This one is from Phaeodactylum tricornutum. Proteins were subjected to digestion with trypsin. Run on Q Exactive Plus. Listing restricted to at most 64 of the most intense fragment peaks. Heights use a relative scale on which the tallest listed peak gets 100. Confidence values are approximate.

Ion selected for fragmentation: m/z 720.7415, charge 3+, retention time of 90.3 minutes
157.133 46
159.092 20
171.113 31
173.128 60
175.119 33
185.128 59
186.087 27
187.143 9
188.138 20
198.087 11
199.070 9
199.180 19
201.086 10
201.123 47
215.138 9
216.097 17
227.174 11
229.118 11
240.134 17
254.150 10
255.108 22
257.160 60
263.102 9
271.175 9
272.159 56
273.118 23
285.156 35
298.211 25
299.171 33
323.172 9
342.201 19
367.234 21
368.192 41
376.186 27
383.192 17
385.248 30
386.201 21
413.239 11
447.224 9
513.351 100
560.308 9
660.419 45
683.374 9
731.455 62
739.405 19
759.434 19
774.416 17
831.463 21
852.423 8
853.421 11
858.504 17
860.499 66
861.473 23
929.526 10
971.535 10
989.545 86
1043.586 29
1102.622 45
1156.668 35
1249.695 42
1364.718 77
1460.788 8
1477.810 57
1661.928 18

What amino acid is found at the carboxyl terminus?
The residue is lysine (K).

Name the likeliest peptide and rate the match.
LGQSIAIIDFLEEAFPLRK
P(correct): 99%

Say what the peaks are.
513.351: y4 | 660.419: y5 | 731.455: y6 | 860.499: y7 | 989.545: y8 | 1102.622: y9 | 1249.695: y10 | 1364.718: y11 | 1477.810: y12 | 739.405: y12++ | 1661.928: y14 | 831.463: y14++ | 171.113: b2 | 299.171: b3 | 386.201: b4 | 971.535: y8-H2O | 1460.788: y12-NH3 | 368.192: b4-H2O | 271.175: a3 | 157.133: int. IA-CO | 173.128: int. SI-CO | 185.128: int. IA | 186.087: int. GQ | 198.087: int. QS-H2O | 199.180: int. II-CO | 201.086: int. EA | 201.123: int. SI | 216.097: int. QS | 227.174: int. II | 229.118: int. ID | 254.150: int. SIA-H2O | 255.108: int. GQS-H2O | 263.102: int. DF | 272.159: int. SIA | 273.118: int. GQS | 298.211: int. IAI | 342.201: int. IID | 376.186: int. IDF | 413.239: int. AIID